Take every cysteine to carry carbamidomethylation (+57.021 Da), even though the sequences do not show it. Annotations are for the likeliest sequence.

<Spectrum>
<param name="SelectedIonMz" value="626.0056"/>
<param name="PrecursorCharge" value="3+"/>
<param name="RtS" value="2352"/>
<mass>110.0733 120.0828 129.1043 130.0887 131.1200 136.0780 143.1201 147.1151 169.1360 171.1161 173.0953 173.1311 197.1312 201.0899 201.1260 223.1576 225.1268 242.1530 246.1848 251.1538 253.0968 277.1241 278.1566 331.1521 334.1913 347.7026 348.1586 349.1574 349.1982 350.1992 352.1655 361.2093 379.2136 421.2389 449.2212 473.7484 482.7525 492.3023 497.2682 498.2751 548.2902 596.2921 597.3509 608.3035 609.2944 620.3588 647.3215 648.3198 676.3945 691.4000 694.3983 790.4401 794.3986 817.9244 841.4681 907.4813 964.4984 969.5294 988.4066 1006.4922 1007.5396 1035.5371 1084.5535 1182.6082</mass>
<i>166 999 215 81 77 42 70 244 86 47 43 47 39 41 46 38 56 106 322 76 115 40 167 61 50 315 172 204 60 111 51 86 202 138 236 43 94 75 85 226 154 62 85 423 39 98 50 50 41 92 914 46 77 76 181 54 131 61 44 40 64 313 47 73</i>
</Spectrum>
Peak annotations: 110.0733 -> imm H | 120.0828 -> imm F | 129.1043 -> y1-H2O | 130.0887 -> y1-NH3 | 147.1151 -> y1 | 169.1360 -> internal PV-CO | 173.0953 -> internal AT | 197.1312 -> internal PV | 223.1576 -> internal HL-CO | 225.1268 -> b2-NH3 | 242.1530 -> b2 | 246.1848 -> y2 | 251.1538 -> internal HL | 253.0968 -> internal HD | 334.1913 -> internal PVH | 347.7026 -> y6 2+ | 352.1655 -> internal VHD | 361.2093 -> y3 | 379.2136 -> b3 | 421.2389 -> y7 2+ | 449.2212 -> internal PVHD | 473.7484 -> b9-H2O 2+ | 482.7525 -> b9 2+ | 492.3023 -> b4 | 498.2751 -> y4 | 548.2902 -> internal PVHDV | 597.3509 -> y5 | 620.3588 -> b5 | 676.3945 -> y6-H2O | 691.4000 -> b6 | 694.3983 -> y6 | 817.9244 -> y15 2+ | 841.4681 -> y7 | 907.4813 -> b8 | 964.4984 -> b9 | 969.5294 -> y9 | 1007.5396 -> a10 | 1035.5371 -> b10 | 1084.5535 -> y10 | 1182.6082 -> b11
Putative peptide: LQHLQATDGAFPVHDVK [0.99]
Formula: C84H130N24O25
Precursor error: +16.5 ppm
Explained intensity: 76%
Cleavages seen: 15 of 16
Residues whose order the peaks leave open: L1-Q2

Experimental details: The sample: material: bacterial cells; medium: meat simulation medium; time: exponential growth phase. The protease used was trypsin. Instrument: Q Exactive HF-X; fragmentation: HCD.